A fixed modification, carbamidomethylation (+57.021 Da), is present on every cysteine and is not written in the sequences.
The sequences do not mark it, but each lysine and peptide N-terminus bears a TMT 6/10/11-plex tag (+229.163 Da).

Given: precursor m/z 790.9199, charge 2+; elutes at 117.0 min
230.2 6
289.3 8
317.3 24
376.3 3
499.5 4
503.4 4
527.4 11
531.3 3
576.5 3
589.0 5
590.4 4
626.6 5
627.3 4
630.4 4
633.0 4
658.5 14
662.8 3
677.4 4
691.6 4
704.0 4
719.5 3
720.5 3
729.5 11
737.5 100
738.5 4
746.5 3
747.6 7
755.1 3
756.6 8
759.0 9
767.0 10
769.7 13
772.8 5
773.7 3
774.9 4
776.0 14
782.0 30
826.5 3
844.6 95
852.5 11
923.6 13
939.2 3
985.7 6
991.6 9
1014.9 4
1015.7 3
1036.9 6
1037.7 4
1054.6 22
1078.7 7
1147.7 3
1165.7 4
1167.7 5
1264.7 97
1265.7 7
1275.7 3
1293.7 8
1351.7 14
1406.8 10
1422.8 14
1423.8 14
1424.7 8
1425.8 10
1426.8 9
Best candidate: SPIMADFSSQIR (99%)
PTMs: only the fixed ones | Cleavages seen: 11 of 11 | Protein's organism: Homo sapiens | Observed mass: 1579.825 Da | Residues whose order the peaks leave open: none
Peak assignments: y6 = 737.5 | y11 = 1264.7 | b6 = 844.6 | prec-H2O++ = 782.0 | b1 = 317.3 | y9 = 1054.6 | b4 = 658.5 | y8 = 923.6 | b5 = 729.5 | y7 = 852.5 | b3 = 527.4 | b11 = 1406.8 | b7 = 991.6 | b10 = 1293.7 | a1 = 289.3 | b8 = 1078.7 | y10 = 1167.7 | a3 = 499.5 | y6 isotope = 738.5 | y11++ = 633.0 | y5 = 590.4 | b9 = 1165.7 | y4 = 503.4 | a4 = 630.4 | y6-NH3 = 720.5 | y6-H2O = 719.5 | b10-H2O = 1275.7 | b9-H2O = 1147.7 | b6-H2O = 826.5

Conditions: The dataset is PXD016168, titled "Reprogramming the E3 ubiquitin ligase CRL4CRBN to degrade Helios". The origin of the sample is Homo sapiens. The digest was prepared with trypsin. Fragmentation was carried out by CID, with Orbitrap Fusion Lumos as the instrument. Fragment masses are of low resolution, good to about 0.5 m/z.